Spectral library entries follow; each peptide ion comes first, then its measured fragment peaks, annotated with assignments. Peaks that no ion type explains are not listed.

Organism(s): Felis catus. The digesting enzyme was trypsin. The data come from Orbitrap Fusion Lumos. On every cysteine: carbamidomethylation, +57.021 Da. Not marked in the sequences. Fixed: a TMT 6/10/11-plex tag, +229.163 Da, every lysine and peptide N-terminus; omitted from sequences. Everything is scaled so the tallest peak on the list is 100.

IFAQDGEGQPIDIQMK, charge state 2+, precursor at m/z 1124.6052
230.170 100 cleaved tag
315.258 34 a(1)+
343.253 72 b(1)+
376.276 38 y(1)+
490.320 55 b(2)+
507.317 45 y(2)+
748.457 53 y(4)+
804.442 42 b(5)+
990.501 33 b(7)+
1073.624 44 y(7)+
1116.092 34 precursor-NH3++
1175.589 42 b(9)+
1500.753 44 b(12)+
Assignment confidence: 99%

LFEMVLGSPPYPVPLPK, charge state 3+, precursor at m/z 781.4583
104.052 1 immonium M
120.080 2 immonium F
136.075 10 immonium Y
167.117 2 internal PP-CO
169.133 9 internal PV-CO
183.148 13 internal PL-CO
195.112 4 internal PP
197.127 5 internal PV
211.143 8 internal PL
230.169 11 cleaved tag
233.127 6 internal PY-CO
237.167 5 y(2)++
261.122 5 internal PY
294.180 2 internal PVP
315.258 2 a(1)+
342.235 4 y(4)++
343.253 5 b(1)+
358.175 15 internal PPY
376.274 7 y(1)+
407.263 1 internal PVPL
440.295 1 y(6)++
455.227 4 internal PPYP
457.243 2 internal PYPV
473.240 3 internal EMVL
473.326 100 y(2)+
490.321 4 b(2)+
554.295 8 internal PPYPV
570.352 1 y(8)++
586.411 4 y(3)+
591.367 2 a(3)+
618.879 29 y(9)++
683.463 64 y(4)+
722.408 3 a(4)+
750.403 32 b(4)+
821.476 5 a(5)+
849.470 44 b(5)+
879.583 17 y(6)+
934.562 2 a(6)+
962.554 20 b(6)+
1019.576 22 b(7)+
1042.645 3 y(7)+
1078.612 11 a(8)+
1088.596 21 b(8)-H2O+
1106.606 27 b(8)+
1139.698 3 y(8)+
Assignment confidence: 99%